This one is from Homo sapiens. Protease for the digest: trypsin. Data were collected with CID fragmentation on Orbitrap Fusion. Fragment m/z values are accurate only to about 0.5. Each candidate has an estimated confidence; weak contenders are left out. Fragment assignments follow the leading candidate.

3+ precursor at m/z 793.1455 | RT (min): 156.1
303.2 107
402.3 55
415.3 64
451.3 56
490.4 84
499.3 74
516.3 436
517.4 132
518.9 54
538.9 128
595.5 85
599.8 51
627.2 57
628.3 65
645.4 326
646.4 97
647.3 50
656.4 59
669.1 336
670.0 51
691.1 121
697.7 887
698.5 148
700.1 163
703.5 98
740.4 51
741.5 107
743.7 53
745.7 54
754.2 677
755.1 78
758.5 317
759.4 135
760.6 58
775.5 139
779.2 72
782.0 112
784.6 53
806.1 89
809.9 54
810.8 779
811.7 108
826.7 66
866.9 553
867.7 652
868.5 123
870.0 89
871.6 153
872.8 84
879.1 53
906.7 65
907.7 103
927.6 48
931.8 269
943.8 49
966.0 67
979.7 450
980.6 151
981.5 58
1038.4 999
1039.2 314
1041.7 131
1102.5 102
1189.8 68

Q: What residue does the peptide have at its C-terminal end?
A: R = arginine.

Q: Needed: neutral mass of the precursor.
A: 2376.415 Da, found by subtracting 1.00728 from the m/z and multiplying the difference by 3.

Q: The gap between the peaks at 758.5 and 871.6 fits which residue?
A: The two peaks differ by 113.1; this matches leucine or isoleucine (L/I), residue mass 113.1.

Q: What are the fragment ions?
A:
303.2  y2
402.3  y3
490.4  b6^2
499.3  y4-NH3
516.3  y4
517.4  y4+i
538.9  b7^2
628.3  y5-NH3
645.4  y5
646.4  y5+i
669.1  b9^2
691.1  y12-H2O^2
697.7  b10^2
700.1  y12^2
703.5  b4
740.4  y6-H2O
741.5  y6-NH3
754.2  b11^2
758.5  y6
759.4  y6+i
810.8  b12^2
866.9  b13^2
871.6  y7
872.8  y7+i
931.8  b14^2
979.7  b6
1038.4  b16^2
1041.7  y9
1102.5  b17^2
1189.8  b8

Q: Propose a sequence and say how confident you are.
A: (tmtpro)-IATLYLPLFGLLIENVQR [99%]